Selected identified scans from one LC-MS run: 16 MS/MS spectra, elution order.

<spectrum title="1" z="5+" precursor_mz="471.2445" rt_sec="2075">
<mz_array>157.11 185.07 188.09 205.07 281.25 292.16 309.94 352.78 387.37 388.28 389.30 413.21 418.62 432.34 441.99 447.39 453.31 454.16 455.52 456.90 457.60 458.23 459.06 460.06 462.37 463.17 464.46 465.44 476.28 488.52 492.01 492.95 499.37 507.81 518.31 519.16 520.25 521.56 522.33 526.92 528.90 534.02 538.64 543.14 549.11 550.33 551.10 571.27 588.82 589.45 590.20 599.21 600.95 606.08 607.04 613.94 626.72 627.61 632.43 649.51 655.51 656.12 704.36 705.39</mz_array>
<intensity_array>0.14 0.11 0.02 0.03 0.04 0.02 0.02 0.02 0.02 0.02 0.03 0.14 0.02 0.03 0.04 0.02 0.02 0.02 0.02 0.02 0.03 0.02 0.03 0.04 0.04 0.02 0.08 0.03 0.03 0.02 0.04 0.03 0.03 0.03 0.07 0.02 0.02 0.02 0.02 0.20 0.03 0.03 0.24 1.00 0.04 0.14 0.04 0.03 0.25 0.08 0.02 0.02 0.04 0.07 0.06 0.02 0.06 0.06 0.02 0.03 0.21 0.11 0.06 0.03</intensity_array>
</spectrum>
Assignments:
518.31  y5
526.92  y15^3
550.33  y16^3
588.82  y17^3
185.07  b2
389.30  b4
476.28  b5
589.45  b6
704.36  b7
157.11  a2
519.16  y5 M+1
705.39  b7 M+1
Putative peptide: AIGM[Oxidation]SLDAGGHLTHGFRPNISGK (confident, 99%)

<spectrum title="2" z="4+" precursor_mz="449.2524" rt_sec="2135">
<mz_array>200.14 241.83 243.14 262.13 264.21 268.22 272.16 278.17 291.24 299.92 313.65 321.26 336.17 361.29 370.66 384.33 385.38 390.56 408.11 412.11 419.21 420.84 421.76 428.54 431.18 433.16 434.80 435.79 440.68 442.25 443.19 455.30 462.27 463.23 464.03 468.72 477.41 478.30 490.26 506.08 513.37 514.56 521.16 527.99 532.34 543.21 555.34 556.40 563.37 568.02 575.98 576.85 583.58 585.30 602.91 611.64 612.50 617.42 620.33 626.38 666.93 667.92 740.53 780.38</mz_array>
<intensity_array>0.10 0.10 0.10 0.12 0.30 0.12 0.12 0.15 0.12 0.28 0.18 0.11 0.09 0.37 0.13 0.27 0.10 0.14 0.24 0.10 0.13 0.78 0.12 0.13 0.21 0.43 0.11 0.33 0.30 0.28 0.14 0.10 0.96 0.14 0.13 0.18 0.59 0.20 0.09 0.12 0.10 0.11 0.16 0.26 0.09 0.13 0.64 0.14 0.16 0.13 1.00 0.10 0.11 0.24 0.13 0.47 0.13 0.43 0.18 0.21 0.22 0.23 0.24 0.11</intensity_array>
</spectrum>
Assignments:
420.84  y7^2
477.41  y8^2
527.99  y9^2
200.14  b2
442.25  b4
626.38  b6
313.65  b6^2
513.37  b10^2
278.17  b5^2 or y4^2
555.34  b5 or y4
620.33  y11^2 or b12^2
Putative peptide: AKELLANTLATIHNER (confident, 99%)

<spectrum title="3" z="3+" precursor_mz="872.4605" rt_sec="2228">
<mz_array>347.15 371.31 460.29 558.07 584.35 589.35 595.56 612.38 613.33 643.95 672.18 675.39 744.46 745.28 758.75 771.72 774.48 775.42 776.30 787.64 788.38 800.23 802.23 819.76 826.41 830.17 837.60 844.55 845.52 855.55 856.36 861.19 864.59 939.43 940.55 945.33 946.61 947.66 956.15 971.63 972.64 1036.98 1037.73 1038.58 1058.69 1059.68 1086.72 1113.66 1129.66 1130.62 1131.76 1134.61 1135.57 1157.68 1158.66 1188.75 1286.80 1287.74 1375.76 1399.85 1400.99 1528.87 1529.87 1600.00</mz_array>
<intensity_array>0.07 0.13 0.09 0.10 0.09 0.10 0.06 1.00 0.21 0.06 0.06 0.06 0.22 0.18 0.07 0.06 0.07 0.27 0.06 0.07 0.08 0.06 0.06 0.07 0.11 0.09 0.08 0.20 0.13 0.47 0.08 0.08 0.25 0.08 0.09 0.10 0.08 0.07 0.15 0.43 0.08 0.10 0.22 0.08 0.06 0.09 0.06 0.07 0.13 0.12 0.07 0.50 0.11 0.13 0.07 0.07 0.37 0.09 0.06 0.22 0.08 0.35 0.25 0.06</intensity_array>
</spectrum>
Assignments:
1058.69  y10
1036.98  y19^2
844.55  b7
1129.66  b10
826.41  b7-H2O
945.33  y9 or a8
845.52  b7 M+1
Putative peptide: ELTTVYHEGVPGHHLQISSAIAQK (probable, 90%)

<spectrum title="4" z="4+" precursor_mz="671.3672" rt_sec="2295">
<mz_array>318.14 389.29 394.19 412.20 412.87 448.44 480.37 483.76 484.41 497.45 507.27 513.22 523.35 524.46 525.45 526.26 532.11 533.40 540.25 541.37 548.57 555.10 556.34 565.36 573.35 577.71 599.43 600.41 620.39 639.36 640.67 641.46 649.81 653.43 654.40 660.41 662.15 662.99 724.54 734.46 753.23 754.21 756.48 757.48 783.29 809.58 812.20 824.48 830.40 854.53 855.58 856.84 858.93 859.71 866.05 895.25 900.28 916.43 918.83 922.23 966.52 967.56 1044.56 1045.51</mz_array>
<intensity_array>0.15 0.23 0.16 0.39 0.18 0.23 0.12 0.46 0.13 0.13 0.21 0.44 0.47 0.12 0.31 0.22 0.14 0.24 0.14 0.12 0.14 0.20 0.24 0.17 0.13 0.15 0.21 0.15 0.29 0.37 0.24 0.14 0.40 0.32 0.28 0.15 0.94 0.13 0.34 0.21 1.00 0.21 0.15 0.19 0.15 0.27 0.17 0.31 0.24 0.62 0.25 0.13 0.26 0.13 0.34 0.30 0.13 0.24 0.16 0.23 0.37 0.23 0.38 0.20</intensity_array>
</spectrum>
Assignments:
620.39  y6
757.48  y7
724.54  y13^2
809.58  y15^2
858.93  y16^2
412.20  b4
540.25  b5
639.36  b6
824.48  b9
412.87  b9^2
448.44  b10^2
966.52  b11
483.76  b11^2
394.19  b4-H2O
533.40  y5 or b12^2
753.23  y14^2 or b8
967.56  b11 M+1
Putative peptide: RALAQVGGAAAVIGPHDEVLHSTVSAR (confident, 99%)

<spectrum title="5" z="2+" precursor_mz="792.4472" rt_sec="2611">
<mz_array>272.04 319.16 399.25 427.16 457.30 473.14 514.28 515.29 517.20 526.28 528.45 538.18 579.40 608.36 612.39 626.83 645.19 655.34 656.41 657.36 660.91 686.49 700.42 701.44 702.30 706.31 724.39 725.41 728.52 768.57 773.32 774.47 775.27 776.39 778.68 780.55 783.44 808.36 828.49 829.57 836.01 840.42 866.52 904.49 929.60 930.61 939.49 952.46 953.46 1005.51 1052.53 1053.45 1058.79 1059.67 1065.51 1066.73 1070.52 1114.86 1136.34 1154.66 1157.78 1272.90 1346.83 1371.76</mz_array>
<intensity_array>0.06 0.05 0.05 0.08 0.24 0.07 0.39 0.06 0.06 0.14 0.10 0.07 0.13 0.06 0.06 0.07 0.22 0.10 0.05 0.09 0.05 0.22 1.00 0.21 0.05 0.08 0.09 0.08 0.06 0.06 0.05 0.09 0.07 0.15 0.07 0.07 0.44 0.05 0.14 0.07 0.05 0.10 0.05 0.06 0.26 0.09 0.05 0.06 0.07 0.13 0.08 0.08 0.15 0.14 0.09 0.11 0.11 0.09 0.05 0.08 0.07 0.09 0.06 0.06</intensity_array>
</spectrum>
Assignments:
272.04  y2
700.42  y6
828.49  y7
929.60  y8
1058.79  y9
1157.78  y10
579.40  y10^2
1272.90  y11
1371.76  y12
686.49  y12^2
427.16  b4
526.28  b5
655.34  b6
866.52  b8-H2O
399.25  a4
728.52  a7
783.44  parent-H2O^2
656.41  b6 M+1
701.44  y6 M+1
829.57  y7 M+1
930.61  y8 M+1
Putative peptide: LVVDVETKPSMLPR (confident, 99%)

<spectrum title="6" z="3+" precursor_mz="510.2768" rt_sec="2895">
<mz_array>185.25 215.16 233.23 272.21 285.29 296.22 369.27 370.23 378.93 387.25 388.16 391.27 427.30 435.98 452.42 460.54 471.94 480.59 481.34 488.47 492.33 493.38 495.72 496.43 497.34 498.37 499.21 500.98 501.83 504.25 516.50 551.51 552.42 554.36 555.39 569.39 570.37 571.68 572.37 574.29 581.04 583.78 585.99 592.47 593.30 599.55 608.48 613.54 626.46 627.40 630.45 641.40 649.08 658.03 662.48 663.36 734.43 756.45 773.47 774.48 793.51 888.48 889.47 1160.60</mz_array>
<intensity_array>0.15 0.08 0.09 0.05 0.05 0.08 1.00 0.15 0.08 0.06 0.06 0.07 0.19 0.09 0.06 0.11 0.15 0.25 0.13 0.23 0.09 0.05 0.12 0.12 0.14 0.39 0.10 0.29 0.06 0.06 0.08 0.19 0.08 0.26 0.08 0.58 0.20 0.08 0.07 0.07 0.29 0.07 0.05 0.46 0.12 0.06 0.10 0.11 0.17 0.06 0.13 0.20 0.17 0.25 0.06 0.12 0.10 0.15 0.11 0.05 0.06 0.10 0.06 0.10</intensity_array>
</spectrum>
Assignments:
272.21  y2
369.27  y3
185.25  y3^2
497.34  y4
554.36  y5
641.40  y6
756.45  y7
378.93  y7^2
452.42  y8^2
516.50  y10^2
658.03  y13^2
215.16  b2
427.30  b4
498.37  b5
569.39  b6
626.46  b7
773.47  b8
387.25  b8^2
888.48  b9
488.47  b10^2
1160.60  b12
581.04  b12^2
471.94  y9-H2O^2
599.55  y12-H2O^2
649.08  y13-H2O^2
296.22  b3-H2O
435.98  b9-H2O^2
608.48  y12^2 or b7-H2O
370.23  y3 M+1
499.21  b5 M+1
555.39  y5 M+1
570.37  b6 M+1
627.40  b7 M+1
774.48  b8 M+1
889.47  b9 M+1
Putative peptide: ITVIAAGFDSGQPPR (confident, 99%)

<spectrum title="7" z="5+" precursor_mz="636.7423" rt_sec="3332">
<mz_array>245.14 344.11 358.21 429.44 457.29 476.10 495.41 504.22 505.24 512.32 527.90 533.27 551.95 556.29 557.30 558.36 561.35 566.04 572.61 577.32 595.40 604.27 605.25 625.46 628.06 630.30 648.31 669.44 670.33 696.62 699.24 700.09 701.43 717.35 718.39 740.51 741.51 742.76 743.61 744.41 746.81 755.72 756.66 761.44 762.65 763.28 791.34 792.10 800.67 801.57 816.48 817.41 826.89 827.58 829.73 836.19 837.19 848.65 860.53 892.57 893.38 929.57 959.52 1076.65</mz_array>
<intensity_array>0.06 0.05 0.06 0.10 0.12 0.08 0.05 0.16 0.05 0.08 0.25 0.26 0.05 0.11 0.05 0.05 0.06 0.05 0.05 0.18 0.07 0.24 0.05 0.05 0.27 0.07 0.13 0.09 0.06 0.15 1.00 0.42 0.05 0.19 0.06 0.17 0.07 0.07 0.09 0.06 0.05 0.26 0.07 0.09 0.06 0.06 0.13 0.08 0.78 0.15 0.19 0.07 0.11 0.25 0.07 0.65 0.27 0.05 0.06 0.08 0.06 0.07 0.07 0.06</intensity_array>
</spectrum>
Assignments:
800.67  y15^2
836.19  y16^2
561.35  b5
755.72  b14^2
848.65  b16^2
512.32  y4-H2O
826.89  y16-H2O^2
533.27  a5
699.24  b13^2 or y13^2
791.34  b15^2 or y15-H2O^2
Putative peptide: YKVVAGKPLPPDMLADSPEDVLAGADNLRK (probable, 90%)

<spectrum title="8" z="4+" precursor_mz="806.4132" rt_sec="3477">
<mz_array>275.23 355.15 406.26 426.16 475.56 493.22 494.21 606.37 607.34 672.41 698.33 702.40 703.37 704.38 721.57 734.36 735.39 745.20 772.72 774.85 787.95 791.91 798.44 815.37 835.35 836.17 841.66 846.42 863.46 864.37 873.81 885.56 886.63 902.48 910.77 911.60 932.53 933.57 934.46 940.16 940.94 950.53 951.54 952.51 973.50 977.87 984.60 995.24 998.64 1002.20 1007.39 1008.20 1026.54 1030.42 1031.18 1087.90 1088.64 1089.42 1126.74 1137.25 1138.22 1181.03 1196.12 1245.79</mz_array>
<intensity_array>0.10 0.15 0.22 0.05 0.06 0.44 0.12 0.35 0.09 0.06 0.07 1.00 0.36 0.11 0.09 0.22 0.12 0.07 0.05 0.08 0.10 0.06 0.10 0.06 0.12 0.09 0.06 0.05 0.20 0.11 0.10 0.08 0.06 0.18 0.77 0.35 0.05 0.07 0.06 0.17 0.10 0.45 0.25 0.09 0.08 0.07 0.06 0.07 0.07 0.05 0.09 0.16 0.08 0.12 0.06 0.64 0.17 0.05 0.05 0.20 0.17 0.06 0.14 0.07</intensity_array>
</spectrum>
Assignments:
275.23  y3
406.26  y4
493.22  y5
606.37  y6
734.36  y7
863.46  y8
950.53  y9
702.40  y14^2
815.37  y16^2
973.50  b8
910.77  b16^2
1030.42  b19^2
1087.90  b20^2
1137.25  b21^2
1007.39  b28^3
846.42  y8-NH3
932.53  y9-H2O
940.16  b26^3 or y18-NH3^2
494.21  y5 M+1
607.34  y6 M+1
735.39  y7 M+1
864.37  y8 M+1
951.54  y9 M+1
Putative peptide: VVFVHNYNVSPAEHIIPAADVSEQISMAGK (probable, 90%)

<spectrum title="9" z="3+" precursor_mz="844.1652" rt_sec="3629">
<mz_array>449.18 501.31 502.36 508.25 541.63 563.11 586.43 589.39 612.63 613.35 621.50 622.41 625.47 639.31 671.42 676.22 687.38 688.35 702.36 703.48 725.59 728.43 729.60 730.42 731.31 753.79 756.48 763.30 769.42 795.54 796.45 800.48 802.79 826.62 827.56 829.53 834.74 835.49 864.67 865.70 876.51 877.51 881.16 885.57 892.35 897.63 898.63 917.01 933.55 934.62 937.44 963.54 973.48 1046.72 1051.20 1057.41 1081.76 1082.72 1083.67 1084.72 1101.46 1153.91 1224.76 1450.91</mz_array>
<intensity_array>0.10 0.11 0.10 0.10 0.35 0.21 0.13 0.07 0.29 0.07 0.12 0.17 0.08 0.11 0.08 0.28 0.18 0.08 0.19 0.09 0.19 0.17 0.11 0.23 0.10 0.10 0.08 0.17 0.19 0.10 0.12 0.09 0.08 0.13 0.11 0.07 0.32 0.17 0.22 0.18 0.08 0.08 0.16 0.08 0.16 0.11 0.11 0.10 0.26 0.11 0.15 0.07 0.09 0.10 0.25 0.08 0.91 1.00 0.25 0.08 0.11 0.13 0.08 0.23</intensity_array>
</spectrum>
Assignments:
586.43  y5
687.38  y6
800.48  y7
897.63  y8
1081.76  y10
541.63  y10^2
508.25  b5
621.50  b6
864.67  b8
676.22  b13^2
725.59  b14^2
973.48  b19^2
1057.41  b21-H2O^2
688.35  y6 M+1
Putative peptide: LLPLALKDPGNFAVPSPITSVRPK (probable, 90%)

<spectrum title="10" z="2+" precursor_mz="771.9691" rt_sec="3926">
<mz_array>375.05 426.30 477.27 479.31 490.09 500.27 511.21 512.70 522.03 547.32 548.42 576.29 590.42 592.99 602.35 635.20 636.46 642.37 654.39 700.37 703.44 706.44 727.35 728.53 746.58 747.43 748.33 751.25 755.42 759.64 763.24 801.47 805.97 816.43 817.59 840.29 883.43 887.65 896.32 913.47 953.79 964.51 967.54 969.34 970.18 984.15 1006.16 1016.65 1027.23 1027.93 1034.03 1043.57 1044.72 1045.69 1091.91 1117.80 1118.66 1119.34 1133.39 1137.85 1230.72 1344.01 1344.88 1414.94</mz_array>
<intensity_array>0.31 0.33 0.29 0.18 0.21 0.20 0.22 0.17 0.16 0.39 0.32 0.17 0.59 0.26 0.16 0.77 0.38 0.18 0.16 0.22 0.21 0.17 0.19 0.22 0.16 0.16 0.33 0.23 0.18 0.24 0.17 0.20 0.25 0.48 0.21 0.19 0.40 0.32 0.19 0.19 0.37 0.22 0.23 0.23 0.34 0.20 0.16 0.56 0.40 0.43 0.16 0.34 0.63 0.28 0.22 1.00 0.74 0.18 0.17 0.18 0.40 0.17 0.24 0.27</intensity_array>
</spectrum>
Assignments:
477.27  y5
590.42  y6
703.44  y7
816.43  y8
887.65  y9
1016.65  y10
1117.80  y11
1230.72  y12
1344.01  y13
1414.94  y14
426.30  b4
727.35  b7
953.79  b9
1137.85  b11
763.24  parent-H2O^2
817.59  y8 M+1
1118.66  y11 M+1
Putative peptide: KAILTEALILAGMAK (confident, 99%)

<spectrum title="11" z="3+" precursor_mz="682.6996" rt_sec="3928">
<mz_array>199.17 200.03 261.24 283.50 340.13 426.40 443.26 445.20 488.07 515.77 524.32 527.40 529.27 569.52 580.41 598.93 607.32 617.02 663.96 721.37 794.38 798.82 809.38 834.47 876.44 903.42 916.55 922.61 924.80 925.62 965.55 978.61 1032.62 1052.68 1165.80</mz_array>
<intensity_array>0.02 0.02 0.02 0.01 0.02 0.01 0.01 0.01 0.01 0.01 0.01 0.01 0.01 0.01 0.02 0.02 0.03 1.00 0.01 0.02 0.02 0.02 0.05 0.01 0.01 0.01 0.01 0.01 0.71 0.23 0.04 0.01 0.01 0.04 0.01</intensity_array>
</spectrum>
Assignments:
607.32  y11^2
794.38  y14^2
924.80  y16^2
617.02  y16^3
199.17  b2
Putative peptide: VVPYFDLSFQHASGPLLR (probable, 90%)

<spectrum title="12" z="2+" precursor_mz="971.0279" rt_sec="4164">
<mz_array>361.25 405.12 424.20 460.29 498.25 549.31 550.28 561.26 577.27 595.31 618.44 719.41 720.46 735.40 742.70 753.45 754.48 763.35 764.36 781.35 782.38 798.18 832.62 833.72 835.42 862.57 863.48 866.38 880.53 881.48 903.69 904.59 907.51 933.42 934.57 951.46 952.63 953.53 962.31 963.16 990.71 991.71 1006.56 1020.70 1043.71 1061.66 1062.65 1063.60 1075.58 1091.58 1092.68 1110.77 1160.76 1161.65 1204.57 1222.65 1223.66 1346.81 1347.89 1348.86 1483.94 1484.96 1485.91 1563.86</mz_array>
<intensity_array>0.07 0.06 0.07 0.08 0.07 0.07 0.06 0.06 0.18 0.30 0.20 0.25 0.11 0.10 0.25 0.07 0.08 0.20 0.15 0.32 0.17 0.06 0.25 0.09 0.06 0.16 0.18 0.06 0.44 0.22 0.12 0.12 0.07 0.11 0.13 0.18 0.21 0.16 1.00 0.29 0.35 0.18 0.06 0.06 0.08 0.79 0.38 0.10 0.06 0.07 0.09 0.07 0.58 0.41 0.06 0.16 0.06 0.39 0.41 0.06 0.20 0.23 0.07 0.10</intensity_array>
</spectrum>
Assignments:
361.25  y3
460.29  y4
561.26  y5
618.44  y6
719.41  y7
832.62  y8
903.69  y9
990.71  y10
1061.66  y11
1160.76  y12
1346.81  y13
1483.94  y14
742.70  y14^2
595.31  b5
781.35  b6
880.53  b7
951.46  b8
1222.65  b11
1043.71  y11-H2O
577.27  b5-H2O
763.35  b6-H2O
862.57  b7-H2O
863.48  b7-NH3
933.42  b8-H2O
934.57  b8-NH3
1020.70  b9-H2O
1091.58  b10-H2O
1092.68  b10-NH3
1204.57  b11-H2O
1563.86  b15-NH3
753.45  a6
962.31  parent-H2O^2
720.46  y7 M+1
782.38  b6 M+1
833.72  y8 M+1
881.48  b7 M+1
991.71  y10 M+1
1062.65  y11 M+1
1161.65  y12 M+1
1223.66  b11 M+1
1484.96  y14 M+1
Putative peptide: ESLQHWVASAITGTVTLK (confident, 99%)

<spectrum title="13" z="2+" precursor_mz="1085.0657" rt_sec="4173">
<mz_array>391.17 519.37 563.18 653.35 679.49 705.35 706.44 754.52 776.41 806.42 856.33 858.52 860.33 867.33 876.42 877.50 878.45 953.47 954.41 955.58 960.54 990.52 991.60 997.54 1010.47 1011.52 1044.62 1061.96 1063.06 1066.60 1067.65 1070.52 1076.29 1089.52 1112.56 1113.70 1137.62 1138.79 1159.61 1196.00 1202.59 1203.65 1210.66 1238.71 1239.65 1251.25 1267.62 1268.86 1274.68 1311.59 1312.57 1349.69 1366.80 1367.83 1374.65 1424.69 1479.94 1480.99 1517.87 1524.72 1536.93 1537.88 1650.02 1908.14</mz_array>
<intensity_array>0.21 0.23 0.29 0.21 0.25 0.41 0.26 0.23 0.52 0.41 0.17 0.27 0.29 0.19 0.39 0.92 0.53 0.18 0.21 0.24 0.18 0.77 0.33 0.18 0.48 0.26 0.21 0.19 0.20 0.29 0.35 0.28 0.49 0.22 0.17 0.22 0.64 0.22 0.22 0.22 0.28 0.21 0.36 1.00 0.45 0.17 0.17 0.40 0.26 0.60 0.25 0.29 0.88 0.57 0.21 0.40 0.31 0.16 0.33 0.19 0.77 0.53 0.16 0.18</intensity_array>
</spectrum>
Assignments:
391.17  y3
519.37  y4
705.35  y6
776.41  y7
877.50  y8
990.52  y9
1137.62  y10
1238.71  y11
1366.80  y12
1479.94  y13
1536.93  y14
1650.02  y15
876.42  y16^2
1908.14  b18
860.33  y8-NH3
1349.69  y12-NH3
1274.68  b12-H2O
1076.29  parent-H2O^2
878.45  y8 M+1
991.60  y9 M+1
1138.79  y10 M+1
1239.65  y11 M+1
1367.83  y12 M+1
1480.99  y13 M+1
1537.88  y14 M+1
Putative peptide: VGFDTLGLQTFLTAGEKESR (confident, 99%)

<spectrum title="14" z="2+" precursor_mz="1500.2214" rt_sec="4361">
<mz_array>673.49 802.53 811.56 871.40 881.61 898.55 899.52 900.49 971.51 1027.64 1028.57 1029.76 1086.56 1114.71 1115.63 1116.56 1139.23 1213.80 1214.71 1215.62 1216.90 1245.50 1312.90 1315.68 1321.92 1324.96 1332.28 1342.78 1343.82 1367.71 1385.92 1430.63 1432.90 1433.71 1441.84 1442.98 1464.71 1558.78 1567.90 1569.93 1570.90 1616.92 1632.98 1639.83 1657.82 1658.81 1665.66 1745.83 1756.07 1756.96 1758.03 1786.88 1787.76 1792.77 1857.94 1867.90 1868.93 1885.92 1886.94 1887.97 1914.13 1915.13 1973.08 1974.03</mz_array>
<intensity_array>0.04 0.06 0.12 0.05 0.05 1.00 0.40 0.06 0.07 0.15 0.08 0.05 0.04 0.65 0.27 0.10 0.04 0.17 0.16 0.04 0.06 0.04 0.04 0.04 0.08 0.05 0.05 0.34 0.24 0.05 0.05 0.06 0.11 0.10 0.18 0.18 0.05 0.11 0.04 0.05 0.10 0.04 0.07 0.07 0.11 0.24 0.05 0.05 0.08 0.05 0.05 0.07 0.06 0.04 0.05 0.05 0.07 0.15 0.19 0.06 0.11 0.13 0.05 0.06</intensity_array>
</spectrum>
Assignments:
673.49  y6
898.55  y9
1027.64  y10
1114.71  y11
1213.80  y12
1342.78  y13
1441.84  y14
1569.93  y15
1756.07  y16
1914.13  y18
1321.92  y24^2
811.56  b7
971.51  b8
1086.56  b9
1430.63  b12
1558.78  b13
1657.82  b14
1786.88  b15
1885.92  b16
1973.08  b17
881.61  y9-NH3
1639.83  b14-H2O
1867.90  b16-H2O
1868.93  b16-NH3
1857.94  a16
899.52  y9 M+1
1028.57  y10 M+1
1115.63  y11 M+1
1214.71  y12 M+1
1343.82  y13 M+1
1756.96  y16 M+1
1787.76  b15 M+1
1886.94  b16 M+1
1915.13  y18 M+1
1974.03  b17 M+1
Putative peptide: IEDPLGWC[Carbamidomethyl]DGTWQVEVSEPGAQAVVTR (confident, 99%)

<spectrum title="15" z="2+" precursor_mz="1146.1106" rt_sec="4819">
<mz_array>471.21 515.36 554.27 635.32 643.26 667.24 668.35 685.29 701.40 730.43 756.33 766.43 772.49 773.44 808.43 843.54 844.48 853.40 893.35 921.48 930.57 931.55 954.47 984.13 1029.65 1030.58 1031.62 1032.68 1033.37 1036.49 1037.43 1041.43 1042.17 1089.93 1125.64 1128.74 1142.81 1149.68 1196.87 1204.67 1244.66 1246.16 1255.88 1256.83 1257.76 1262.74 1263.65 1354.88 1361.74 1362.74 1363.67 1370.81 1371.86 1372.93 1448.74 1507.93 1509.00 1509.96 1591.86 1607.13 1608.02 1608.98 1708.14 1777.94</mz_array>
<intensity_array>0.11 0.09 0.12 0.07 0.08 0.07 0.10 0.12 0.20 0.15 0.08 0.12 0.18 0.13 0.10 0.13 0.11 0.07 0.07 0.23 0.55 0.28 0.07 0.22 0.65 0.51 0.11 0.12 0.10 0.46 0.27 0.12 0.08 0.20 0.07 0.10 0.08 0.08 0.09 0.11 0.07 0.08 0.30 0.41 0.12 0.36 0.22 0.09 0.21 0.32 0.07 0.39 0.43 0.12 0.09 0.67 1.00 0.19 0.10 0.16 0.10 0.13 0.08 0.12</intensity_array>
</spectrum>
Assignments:
515.36  y5
701.40  y6
772.49  y7
843.54  y8
930.57  y9
1029.65  y10
1142.81  y11
1255.88  y12
1370.81  y13
1507.93  y14
1708.14  y16
1041.43  y19^2
1089.93  y20^2
685.29  b6
921.48  b8
1036.49  b9
1149.68  b10
1262.74  b11
1361.74  b12
1448.74  b13
1125.64  y11-NH3
667.24  b6-H2O
668.35  b6-NH3
766.43  b7-H2O
1244.66  b11-H2O
756.33  a7
893.35  a8
931.55  y9 M+1
1030.58  y10 M+1
1037.43  b9 M+1
1263.65  b11 M+1
Putative peptide: IPDEETVHDLIVSAAWAVLGR (confident, 99%)

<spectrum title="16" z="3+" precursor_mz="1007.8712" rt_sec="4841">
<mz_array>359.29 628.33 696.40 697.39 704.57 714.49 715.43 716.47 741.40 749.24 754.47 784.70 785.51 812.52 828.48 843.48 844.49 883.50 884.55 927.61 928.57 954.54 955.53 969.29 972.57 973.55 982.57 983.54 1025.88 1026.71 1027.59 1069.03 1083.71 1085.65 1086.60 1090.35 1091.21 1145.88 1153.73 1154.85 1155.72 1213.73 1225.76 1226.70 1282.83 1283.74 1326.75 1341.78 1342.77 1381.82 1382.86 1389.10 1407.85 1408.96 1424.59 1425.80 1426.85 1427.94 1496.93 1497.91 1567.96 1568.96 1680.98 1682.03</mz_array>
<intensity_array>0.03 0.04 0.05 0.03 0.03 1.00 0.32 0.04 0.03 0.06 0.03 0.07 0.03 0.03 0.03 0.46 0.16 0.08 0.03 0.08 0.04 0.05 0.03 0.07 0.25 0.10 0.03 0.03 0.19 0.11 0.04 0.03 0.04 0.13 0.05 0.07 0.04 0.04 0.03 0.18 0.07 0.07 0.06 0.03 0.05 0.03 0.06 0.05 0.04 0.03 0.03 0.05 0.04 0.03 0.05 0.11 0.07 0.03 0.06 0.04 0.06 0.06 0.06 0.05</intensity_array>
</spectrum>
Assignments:
359.29  y3
843.48  y7
972.57  y8
1085.65  y9
1213.73  y10
1341.78  y11
1382.86  y26^2
828.48  b9
927.61  b10
1225.76  b13
1326.75  b14
1425.80  b15
1496.93  b16
749.24  b16^2
1567.96  b17
784.70  b17^2
1680.98  b18
969.29  b20^2
1025.88  b21^2
1090.35  b22^2
1424.59  b28^2
954.54  y8-H2O
1407.85  b15-H2O
704.57  b15-H2O^2
714.49  y6 or b8
1154.85  y21^2 or b23^2
844.49  y7 M+1
928.57  b10 M+1
973.55  y8 M+1
1086.60  y9 M+1
1226.70  b13 M+1
1342.77  y11 M+1
1408.96  b15-H2O M+1
1426.85  b15 M+1
1497.91  b16 M+1
1568.96  b17 M+1
1682.03  b18 M+1
Putative peptide: SLGSANAINVVQATVAALQQLEEPEEIAR (confident, 99%)

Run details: Biological source: Cutibacterium granulosum DSM 20700. Proteolytic enzyme: trypsin. Peptides were fragmented with CID and the spectra were recorded on Orbitrap Fusion Lumos. Fragment masses are of low resolution, good to about 0.5 m/z.